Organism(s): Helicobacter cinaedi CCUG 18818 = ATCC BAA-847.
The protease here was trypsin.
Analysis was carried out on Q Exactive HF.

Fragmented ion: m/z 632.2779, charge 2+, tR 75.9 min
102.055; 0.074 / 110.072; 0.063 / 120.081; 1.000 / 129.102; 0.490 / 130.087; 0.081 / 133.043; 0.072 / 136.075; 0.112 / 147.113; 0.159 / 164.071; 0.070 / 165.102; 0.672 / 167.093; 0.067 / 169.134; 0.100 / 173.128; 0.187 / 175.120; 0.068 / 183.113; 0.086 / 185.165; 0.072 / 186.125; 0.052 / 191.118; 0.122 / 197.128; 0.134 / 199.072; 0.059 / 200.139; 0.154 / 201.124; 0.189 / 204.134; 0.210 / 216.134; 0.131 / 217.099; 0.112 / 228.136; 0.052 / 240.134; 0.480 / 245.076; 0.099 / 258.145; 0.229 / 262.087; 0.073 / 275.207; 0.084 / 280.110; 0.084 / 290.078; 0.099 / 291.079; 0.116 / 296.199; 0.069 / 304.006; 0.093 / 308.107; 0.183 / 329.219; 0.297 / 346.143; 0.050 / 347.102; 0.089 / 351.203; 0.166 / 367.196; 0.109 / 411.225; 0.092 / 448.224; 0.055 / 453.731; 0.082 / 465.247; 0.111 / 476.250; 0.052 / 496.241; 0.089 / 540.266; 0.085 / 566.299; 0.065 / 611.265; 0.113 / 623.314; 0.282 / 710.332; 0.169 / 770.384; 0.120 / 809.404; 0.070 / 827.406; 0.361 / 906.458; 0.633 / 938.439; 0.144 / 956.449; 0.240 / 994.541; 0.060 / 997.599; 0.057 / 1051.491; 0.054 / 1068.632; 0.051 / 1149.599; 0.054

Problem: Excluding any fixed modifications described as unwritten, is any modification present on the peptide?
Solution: Affirmative: carbamidomethylation on C2.

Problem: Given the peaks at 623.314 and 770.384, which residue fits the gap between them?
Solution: The gap amounts to 147.070; the matching residue is phenylalanine (F) at residue mass 147.068.

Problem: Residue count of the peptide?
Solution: Residue count: 11.

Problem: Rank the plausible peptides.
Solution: FC(+57.02)EGFGTNFGK
P(correct): 0.99

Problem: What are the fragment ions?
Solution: immonium E at 102.06, immonium F at 120.08, y(1)-H2O at 129.10, y(1)-NH3 at 130.09, immonium C(cam) at 133.04, y(1) at 147.11, y(2)-H2O at 186.13, y(2) at 204.13, a(2) at 280.11, b(2) at 308.11, int(C(+57.02)EG) at 347.10, y(3) at 351.20, y(4)-NH3 at 448.22, y(4) at 465.25, y(5) at 566.30, y(6) at 623.31, y(7) at 770.38, y(8) at 827.41, y(9)-H2O at 938.44, y(9) at 956.45
Probably co-isolated: ISGVPVVDEYGK (2+), giving b(2) at 201.12, b(3) at 258.15, y(3) at 367.20, y(4) at 496.24, y(5) at 611.27, y(6) at 710.33, y(7) at 809.40, y(8) at 906.46